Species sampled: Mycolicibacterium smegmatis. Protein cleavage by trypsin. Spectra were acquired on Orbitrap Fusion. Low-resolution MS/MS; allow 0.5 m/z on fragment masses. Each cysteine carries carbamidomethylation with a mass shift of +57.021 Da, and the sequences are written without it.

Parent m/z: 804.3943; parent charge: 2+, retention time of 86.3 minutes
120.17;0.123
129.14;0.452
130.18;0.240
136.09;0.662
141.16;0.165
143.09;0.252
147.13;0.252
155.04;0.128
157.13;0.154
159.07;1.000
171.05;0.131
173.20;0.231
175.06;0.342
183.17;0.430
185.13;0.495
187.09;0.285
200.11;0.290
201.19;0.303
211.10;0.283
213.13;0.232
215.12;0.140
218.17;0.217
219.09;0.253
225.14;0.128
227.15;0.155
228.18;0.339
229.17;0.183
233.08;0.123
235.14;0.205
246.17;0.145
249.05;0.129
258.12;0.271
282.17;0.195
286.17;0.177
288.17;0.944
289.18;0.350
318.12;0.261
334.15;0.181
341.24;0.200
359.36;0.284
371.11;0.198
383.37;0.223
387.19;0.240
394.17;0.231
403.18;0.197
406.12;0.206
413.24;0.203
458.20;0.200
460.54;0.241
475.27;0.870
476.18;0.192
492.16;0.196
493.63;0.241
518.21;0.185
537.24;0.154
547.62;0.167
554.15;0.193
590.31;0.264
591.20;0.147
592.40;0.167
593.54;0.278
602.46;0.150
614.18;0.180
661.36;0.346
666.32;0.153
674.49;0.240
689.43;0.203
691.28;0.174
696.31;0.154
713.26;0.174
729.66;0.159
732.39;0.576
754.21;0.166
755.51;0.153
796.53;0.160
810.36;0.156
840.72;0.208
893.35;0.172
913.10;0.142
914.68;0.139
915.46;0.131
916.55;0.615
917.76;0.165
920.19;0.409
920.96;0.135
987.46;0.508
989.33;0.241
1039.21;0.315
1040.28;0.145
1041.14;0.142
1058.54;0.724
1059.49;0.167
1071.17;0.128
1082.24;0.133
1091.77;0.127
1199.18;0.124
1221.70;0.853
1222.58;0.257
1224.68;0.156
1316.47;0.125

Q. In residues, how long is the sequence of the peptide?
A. The peptide is 16 residues long.

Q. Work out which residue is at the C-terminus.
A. Arginine, symbol R.

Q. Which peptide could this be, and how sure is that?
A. TGEVYAALAAADWGGR
Assignment confidence: very high
Alternative assignments: none

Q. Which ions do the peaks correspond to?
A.
| m/z | ion |
|---|---|
| 136.09 | Y immonium |
| 141.16 | b2-H2O |
| 157.13 | y1-H2O |
| 175.06 | y1 |
| 215.12 | y2-NH3 |
| 288.17 | b3 |
| 387.19 | b4 |
| 458.20 | y4-NH3 |
| 475.27 | y4 |
| 476.18 | y4 isotope |
| 590.31 | y5 |
| 661.36 | y6 |
| 732.39 | y7 |
| 916.55 | y9 |
| 987.46 | y10 |
| 1058.54 | y11 |
| 1059.49 | y11 isotope |
| 1221.70 | y12 |
| 1222.58 | y12 isotope |

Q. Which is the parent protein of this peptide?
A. Thymidylate kinase (MSMEG_1873, A0QTK1), residues 175 to 190.